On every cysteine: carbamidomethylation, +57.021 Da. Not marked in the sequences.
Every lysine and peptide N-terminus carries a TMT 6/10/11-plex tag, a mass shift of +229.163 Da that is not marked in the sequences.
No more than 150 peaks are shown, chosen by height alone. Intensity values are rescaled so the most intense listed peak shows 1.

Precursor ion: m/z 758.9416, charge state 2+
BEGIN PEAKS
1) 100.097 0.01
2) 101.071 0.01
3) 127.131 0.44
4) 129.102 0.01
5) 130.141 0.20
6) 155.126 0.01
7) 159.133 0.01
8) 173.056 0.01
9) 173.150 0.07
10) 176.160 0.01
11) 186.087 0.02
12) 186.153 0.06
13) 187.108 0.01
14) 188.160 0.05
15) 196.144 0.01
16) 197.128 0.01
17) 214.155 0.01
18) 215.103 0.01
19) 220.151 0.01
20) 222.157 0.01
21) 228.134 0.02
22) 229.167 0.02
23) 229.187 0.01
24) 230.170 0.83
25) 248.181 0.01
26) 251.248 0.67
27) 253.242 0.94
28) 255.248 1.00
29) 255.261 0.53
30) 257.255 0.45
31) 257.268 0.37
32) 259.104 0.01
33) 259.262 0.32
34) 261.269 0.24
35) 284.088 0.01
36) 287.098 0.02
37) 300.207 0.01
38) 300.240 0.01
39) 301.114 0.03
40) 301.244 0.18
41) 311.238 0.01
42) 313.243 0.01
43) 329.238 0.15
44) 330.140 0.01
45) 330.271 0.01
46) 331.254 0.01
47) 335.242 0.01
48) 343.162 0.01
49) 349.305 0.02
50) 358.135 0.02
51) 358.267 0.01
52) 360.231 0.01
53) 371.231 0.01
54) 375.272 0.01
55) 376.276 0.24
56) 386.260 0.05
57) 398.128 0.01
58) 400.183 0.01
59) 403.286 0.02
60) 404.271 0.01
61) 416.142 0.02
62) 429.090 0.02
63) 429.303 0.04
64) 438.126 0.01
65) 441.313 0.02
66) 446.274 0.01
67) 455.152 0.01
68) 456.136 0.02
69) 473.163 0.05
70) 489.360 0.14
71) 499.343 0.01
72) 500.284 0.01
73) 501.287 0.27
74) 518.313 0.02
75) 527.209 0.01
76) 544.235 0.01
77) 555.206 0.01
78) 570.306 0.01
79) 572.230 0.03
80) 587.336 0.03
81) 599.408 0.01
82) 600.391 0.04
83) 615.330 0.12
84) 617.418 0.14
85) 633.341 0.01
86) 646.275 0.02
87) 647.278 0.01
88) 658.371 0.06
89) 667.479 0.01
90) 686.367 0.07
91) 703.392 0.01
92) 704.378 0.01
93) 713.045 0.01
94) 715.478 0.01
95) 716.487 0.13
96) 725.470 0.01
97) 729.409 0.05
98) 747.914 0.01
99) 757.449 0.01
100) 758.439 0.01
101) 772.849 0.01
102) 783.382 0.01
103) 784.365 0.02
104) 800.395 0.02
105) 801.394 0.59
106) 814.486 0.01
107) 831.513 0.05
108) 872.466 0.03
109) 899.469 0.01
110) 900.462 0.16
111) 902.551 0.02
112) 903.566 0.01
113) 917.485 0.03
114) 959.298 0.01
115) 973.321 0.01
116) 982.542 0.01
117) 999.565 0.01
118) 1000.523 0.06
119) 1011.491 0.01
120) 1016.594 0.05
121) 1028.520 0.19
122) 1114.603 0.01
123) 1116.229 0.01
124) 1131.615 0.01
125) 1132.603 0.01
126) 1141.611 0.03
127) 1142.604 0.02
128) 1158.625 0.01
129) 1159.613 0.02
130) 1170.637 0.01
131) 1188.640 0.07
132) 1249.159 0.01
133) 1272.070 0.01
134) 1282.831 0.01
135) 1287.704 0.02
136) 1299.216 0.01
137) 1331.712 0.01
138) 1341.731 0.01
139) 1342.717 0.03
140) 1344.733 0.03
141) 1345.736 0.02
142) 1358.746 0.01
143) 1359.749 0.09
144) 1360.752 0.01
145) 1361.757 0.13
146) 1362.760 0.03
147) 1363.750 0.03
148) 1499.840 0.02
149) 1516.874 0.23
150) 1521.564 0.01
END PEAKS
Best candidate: VGDNADVQIK
Certainty: 0.99
Modifications: only the fixed ones | Formula: C60[13C]8H115N15[15N]2O21 | Bond coverage: 9 of 9 | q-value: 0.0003 | Observed mass: 1515.869 Da
Peak annotations:
- 376.276: y1
- 489.360: y2
- 617.418: y3
- 716.487: y4
- 831.513: y5
- 902.551: y6
- 1016.594: y7
- 1131.615: y8
- 1188.640: y9
- 329.238: b1
- 386.260: b2
- 501.287: b3
- 615.330: b4
- 686.367: b5
- 801.394: b6
- 900.462: b7
- 1028.520: b8
- 1141.611: b9
- 599.408: y3-H2O
- 600.391: y3-NH3
- 814.486: y5-NH3
- 999.565: y7-NH3
- 500.284: y7-NH3^2
- 1114.603: y8-NH3
- 1170.637: y9-H2O
- 783.382: b6-H2O
- 784.365: b6-NH3
- 1011.491: b8-NH3
- 301.244: a1
- 358.267: a2
- 587.336: a4
- 658.371: a5
- 872.466: a7
- 1000.523: a8
- 1516.874: prec
- 287.098: int. GDN
- 301.114: int. DNA
- 343.162: int. DVQ
- 358.135: int. GDNA
- 400.183: int. NADV
- 416.142: int. DNAD
- 101.071: immonium Q
- 230.170: cleaved tag
- 127.131: reporter ion
- 130.141: reporter ion

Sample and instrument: Source species: Cyprinodon variegatus. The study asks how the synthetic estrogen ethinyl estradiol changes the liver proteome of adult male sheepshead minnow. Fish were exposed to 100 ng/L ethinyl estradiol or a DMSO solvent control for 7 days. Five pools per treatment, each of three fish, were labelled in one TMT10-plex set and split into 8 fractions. Recorded for this sample: run type: fraction series; material: liver; sex: male; TMT mix: 5 ethinyl estradiol 100 ng/L pools and 5 solvent control (DMSO) pools; time: 7 days exposure. The digestion used trypsin. MS/MS acquired on LTQ Orbitrap Elite.